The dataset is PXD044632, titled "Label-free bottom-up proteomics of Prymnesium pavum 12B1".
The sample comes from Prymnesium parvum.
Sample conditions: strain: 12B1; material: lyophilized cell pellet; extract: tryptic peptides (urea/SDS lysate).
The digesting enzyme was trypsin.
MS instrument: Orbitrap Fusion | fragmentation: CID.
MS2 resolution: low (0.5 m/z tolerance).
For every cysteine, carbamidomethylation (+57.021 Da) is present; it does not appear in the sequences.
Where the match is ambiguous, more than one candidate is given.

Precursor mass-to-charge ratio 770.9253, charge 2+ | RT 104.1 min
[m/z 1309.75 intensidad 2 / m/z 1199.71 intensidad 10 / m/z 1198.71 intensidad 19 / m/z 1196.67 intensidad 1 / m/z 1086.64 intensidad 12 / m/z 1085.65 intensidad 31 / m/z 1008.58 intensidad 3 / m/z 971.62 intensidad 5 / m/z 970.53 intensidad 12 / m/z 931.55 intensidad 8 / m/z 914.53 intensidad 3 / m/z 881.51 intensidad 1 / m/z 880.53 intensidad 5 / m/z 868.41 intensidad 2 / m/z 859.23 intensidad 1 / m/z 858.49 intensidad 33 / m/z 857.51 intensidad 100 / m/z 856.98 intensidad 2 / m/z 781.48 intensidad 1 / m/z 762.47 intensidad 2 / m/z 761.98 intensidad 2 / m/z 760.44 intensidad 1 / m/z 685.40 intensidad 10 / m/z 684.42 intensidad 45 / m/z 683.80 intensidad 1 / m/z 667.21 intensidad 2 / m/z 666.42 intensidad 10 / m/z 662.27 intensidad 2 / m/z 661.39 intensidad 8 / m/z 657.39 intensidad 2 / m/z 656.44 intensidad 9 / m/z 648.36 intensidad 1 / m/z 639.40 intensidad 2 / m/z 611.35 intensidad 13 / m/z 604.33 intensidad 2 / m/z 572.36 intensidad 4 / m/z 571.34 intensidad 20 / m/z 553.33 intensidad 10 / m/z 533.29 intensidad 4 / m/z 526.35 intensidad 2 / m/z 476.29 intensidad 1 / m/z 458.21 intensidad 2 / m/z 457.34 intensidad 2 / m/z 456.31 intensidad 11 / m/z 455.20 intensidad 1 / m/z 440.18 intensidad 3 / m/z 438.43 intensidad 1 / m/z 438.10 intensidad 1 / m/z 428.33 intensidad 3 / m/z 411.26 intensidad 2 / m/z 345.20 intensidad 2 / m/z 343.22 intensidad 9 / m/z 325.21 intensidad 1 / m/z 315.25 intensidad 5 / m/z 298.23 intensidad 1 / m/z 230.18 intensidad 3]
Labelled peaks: 230.18 b3, 315.25 a4, 325.21 b4-H2O, 343.22 b4, 428.33 a5, 456.31 b5, 457.34 b5 isotope, 458.21 y4-H2O, 476.29 y4, 533.29 y5, 553.33 b6-H2O, 571.34 b6, 572.36 b6 isotope, 604.33 y6, 656.44 a7 or y13^2+, 661.39 y7, 662.27 y7 isotope, 666.42 b7-H2O, 684.42 b7, 685.40 b7 isotope, 761.98 precursor-H2O^2+, 781.48 b8, 857.51 y9, 858.49 y9 isotope, 880.53 b9, 881.51 b9 isotope, 970.53 y10, 971.62 y10 isotope, 1008.58 b11, 1085.65 y11, 1086.64 y11 isotope, 1196.67 b13, 1198.71 y12, 1199.71 y12 isotope, 1309.75 b14
What it could be:
1. TGAIIDIPVGAGMLGR (99%)
Mods: none | Elemental formula: C67H117N19O20S | Explained intensity: 88% | Bonds covered: 12 of 15 | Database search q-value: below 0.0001 | Taxon: Prymnesium parvum | Order taken from the database: T1-A3, G15-R16